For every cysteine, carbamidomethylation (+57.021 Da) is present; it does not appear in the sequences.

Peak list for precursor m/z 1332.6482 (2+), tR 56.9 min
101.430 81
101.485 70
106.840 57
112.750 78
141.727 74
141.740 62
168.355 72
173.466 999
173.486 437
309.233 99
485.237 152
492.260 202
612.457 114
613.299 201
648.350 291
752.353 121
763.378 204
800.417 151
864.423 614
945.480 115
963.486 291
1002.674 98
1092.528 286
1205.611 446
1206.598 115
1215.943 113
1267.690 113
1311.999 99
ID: IENQQGVNNFDSILEVTDGVM[Oxidation]VAR
Certainty: 0.90
Close rivals: none found
PTMs: oxidation on M21
Formula: C112H182N32O41S
Calculated monoisotopic mass: 2663.2861 Da
Mass error: -1.6 ppm
From protein: Pyruvate kinase (pyk1, B6K173)
Location: 248-271
Protein's organism: Schizosaccharomyces japonicus
Neutral mass: 2663.282 Da
Order taken from the database: I1-Q4, G6-I13, G19-V20, M21-R24
Assigned peaks:
ion	m/z
b4	485.237
y4	492.260
b5	613.299
y6	648.350
b7-NH3	752.353
y7	763.378
y8	864.423
y9-H2O	945.480
y9	963.486
y10	1092.528
y11	1205.611

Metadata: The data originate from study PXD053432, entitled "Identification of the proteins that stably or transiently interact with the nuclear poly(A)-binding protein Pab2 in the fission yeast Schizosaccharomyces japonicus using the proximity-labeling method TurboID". The biological material was derived from Schizosaccharomyces japonicus. The sample: material: vegetative cells; genotype: Pab2-TurboID fusion; treatment: bait: Pab2-TurboID proximity labeling; extract: streptavidin enrichment of biotinylated proteins. Protease for the digest: trypsin. The spectra come from Orbitrap Fusion, and fragmentation was by HCD.